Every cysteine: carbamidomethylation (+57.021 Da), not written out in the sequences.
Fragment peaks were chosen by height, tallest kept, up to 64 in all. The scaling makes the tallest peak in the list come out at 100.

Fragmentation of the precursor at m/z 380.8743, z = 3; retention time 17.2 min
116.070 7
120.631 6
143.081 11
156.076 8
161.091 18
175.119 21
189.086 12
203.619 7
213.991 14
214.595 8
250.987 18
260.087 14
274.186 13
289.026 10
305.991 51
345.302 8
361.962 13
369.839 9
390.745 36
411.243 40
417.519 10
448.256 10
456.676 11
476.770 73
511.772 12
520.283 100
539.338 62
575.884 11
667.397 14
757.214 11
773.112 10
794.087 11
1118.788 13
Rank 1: TSGDLQKHVR
Certainty: confident
PTMs: none; Chemical formula: C47H81N17O16; Bond coverage: 9 of 9; From protein: Zinc finger protein 76 (ZNF76, P36508); Position in protein: 238-247; Order not fixed by the main ion series: none
Matched peaks: 520.283 [y9 2+], 476.770 [y8 2+], 539.338 [y4], 411.243 [y3], 390.745 [y6 2+], 175.119 [y1], 161.091 [a2], 260.087 [int SGD], 667.397 [y5], 274.186 [y2], 511.772 [y9-NH3 2+], 189.086 [b2], 448.256 [y7 2+]

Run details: The sample was prepared from Homo sapiens. Enzyme used for proteolysis: trypsin. Precursor fragmentation: HCD.